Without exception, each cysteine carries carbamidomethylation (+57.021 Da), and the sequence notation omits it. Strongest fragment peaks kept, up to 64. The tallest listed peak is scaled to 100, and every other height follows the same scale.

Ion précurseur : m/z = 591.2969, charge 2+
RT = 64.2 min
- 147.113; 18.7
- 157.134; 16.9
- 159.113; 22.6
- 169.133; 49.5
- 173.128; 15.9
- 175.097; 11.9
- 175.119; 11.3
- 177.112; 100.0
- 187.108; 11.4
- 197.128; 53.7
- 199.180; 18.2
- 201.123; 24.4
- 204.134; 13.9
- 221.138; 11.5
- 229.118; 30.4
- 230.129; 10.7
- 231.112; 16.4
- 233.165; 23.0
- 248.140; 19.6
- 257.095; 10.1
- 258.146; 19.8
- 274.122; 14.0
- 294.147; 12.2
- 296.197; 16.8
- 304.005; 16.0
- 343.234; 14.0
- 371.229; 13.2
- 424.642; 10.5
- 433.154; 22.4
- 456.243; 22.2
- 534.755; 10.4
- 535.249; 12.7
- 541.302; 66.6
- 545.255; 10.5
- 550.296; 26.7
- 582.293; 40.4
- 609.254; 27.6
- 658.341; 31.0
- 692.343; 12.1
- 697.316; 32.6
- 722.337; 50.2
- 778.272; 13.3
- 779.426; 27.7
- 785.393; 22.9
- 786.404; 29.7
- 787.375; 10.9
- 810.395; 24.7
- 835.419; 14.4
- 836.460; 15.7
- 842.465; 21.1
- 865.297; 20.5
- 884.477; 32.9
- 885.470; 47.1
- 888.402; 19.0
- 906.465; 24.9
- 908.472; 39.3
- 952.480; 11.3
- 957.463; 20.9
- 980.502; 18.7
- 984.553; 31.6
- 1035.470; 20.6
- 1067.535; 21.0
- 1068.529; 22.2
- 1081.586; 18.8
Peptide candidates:
* QFAILDEAM[Oxidation]K (confidence 85%)
Mods: oxidation on M9 | Formula: C52H84N12O17S
Ion assignments: y_1 at 147.113, y_2 at 294.147, y_5 at 609.254, y_6 at 722.337, y_7 at 835.419, y_8 at 906.465, b_9 at 1035.470, y_5-CH4SO at 545.255, y_6-CH4SO at 658.341, y_8-CH4SO at 842.465, a_2 at 248.140, p-H2O(2+) at 582.293

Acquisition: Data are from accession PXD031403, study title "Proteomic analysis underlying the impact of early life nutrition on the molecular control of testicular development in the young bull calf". Sample source (organism): Bos taurus. Recorded for this sample: material: testes parenchyma. Digestion enzyme: trypsin. Measured on Q Exactive (HCD).